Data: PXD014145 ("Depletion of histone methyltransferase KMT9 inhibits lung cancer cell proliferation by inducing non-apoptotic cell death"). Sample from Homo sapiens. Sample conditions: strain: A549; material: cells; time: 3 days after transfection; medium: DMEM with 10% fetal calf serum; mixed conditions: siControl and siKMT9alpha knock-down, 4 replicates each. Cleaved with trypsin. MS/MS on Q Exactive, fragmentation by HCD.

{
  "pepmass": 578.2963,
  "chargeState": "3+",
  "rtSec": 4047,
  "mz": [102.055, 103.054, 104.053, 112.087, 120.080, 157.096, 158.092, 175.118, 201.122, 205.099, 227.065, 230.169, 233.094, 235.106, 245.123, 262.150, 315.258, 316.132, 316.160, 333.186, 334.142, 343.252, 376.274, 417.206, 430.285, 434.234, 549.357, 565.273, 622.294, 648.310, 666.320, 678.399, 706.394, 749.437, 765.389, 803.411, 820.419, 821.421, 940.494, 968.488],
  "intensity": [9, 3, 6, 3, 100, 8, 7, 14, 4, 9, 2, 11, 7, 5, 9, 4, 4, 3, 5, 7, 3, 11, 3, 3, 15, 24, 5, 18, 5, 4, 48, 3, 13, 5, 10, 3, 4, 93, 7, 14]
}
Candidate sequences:
#1 [TMT6plex]-LSFEDFVTMTASR [0.99]
PTMs: a TMT 6/10/11-plex tag on the N-terminus; Explained intensity: 94%; Cleavages seen: 11 of 12; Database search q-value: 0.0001; Organism: Homo sapiens; Precursor neutral mass: 1731.867 Da; Order not shown by the fragments: F3-E4
Annotated peaks: 175.118 = y1 +R, 262.150 = y2 +S, 333.186 = y3 +A, 434.234 = y4 +T, 565.273 = y5 +M, 666.320 = y6 +T, 765.389 = y7 +V, 343.252 = b1 +[TMT6plex]-L, 430.285 = b2 +S, 706.394 = b4 +FE, 821.421 = b5 +D, 968.488 = b6 +F, 158.092 = y1-NH3, 245.123 = y2-NH3, 316.160 = y3-NH3, 417.206 = y4-NH3, 648.310 = y6-H2O, 803.411 = b5-H2O, 315.258 = a1, 549.357 = a3, 678.399 = a4, 940.494 = a6, 201.122 = internal-VT, 205.099 = internal-TM-CO, 233.094 = internal-TM, 235.106 = internal-SF, 316.132 = internal-TMT-H2O, 334.142 = internal-TMT, 102.055 = imm. E, 104.053 = imm. M, 112.087 = imm. R-NH3, 120.080 = imm. F, 230.169 = cleaved tag